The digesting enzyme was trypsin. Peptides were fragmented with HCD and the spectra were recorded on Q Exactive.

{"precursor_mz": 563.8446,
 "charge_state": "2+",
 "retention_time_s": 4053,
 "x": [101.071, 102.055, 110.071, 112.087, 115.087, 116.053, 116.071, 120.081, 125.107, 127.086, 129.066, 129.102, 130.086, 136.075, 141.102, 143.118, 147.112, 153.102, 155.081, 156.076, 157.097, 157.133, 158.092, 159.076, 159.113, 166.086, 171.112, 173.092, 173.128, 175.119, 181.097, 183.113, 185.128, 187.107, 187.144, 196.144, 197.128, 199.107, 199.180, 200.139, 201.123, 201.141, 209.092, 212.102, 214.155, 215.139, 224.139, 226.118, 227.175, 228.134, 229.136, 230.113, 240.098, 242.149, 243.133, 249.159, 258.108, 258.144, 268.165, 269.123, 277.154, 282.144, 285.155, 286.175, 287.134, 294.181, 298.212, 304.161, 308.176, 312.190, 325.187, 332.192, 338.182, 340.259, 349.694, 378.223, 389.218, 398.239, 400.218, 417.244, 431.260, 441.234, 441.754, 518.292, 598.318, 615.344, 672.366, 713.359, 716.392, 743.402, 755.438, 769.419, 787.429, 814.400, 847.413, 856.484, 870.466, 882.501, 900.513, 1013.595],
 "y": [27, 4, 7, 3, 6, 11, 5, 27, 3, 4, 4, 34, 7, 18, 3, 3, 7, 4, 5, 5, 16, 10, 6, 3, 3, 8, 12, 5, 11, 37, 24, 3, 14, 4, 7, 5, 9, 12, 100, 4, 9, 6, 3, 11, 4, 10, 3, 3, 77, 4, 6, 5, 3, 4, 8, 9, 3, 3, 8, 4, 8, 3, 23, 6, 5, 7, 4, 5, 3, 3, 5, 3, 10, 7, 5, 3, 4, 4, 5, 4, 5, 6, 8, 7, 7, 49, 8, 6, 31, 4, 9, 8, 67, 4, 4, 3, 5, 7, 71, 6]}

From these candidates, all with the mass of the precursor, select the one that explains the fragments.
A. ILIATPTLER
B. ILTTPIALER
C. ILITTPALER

ILIATPTLER, listed as A. Counting the matched b and y ions gives 12 for A, 6 for B and 8 for C.

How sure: secure
Marked peaks:
mz,ion
102.055,E immonium
112.087,R-NH3 immonium
155.081,internal AT-H2O
157.133,internal IA-CO
158.092,y1-NH3
171.112,internal TP-CO
173.092,internal AT
175.119,y1
181.097,internal TP-H2O
185.128,internal IA
187.144,internal TL-CO
197.128,internal TL-H2O
199.107,internal TP
199.180,a2
215.139,internal TL
227.175,b2
243.133,internal LE
268.165,internal IAT-H2O
286.175,internal IAT
287.134,y2-NH3
294.181,internal PTL-H2O
298.212,internal LIA
304.161,y2
308.176,y5++
312.190,internal PTL
340.259,b3
349.694,y6-H2O++
400.218,y3-NH3
417.244,y3
441.234,internal PTLE
441.754,y8-H2O++
518.292,y4
598.318,y5-NH3
615.344,y5
716.392,y6
769.419,y7-H2O
787.429,y7
882.501,y8-H2O
900.513,y8
1013.595,y9